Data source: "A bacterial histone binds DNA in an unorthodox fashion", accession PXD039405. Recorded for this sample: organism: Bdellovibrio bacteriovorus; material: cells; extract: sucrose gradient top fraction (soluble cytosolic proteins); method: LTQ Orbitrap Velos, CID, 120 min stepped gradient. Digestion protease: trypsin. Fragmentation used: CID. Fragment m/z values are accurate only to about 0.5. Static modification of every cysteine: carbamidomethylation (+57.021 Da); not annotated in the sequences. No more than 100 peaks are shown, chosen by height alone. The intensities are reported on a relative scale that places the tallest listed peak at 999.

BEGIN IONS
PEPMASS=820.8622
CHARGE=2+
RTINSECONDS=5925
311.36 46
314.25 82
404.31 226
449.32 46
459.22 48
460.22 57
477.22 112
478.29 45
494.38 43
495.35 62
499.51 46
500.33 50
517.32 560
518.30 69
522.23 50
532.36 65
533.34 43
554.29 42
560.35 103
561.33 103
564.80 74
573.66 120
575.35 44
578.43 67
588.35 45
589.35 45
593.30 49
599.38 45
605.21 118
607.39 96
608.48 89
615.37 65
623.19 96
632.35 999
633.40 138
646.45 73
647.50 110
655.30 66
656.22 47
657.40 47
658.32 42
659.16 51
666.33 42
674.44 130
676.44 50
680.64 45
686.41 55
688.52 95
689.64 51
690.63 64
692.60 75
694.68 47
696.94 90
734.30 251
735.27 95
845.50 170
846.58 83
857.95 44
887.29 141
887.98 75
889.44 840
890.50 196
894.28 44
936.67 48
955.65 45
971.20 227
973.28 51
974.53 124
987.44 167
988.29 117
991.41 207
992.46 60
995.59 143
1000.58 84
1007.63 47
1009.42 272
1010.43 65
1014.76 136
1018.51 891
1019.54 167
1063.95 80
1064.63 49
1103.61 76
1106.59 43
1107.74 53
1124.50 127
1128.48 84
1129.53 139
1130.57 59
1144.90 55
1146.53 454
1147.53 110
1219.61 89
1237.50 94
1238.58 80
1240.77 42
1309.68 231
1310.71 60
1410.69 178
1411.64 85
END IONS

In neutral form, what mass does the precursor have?
Using (m/z − 1.00728) × 2, the mass is 1639.710 Da.

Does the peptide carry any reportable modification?
Nope.

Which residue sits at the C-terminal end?
Arginine, R.

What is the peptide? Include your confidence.
TETYQEAWDLNDR (99%)

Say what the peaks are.
404.31: y3, 517.32: y4, 632.35: y5, 889.44: y7, 1018.51: y8, 1146.53: y9, 1309.68: y10, 655.30: y10++, 1410.69: y11, 495.35: b4, 623.19: b5, 1009.42: b8, 1124.50: b9, 1237.50: b10, 500.33: y4-NH3, 615.37: y5-NH3, 1129.53: y9-NH3, 314.25: b3-H2O, 477.22: b4-H2O, 605.21: b5-H2O, 734.30: b6-H2O, 991.41: b8-H2O, 1219.61: b10-H2O, 478.29: b4-H2O iso1, 518.30: y4 iso1, 633.40: y5 iso1, 735.27: b6-H2O iso1, 890.50: y7 iso1, 1010.43: b8 iso1, 1019.54: y8 iso1, 1130.57: y9-NH3 iso1, 1147.53: y9 iso1, 1238.58: b10 iso1, 1310.71: y10 iso1, 1411.64: y11 iso1

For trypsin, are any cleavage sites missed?
The peptide contains none.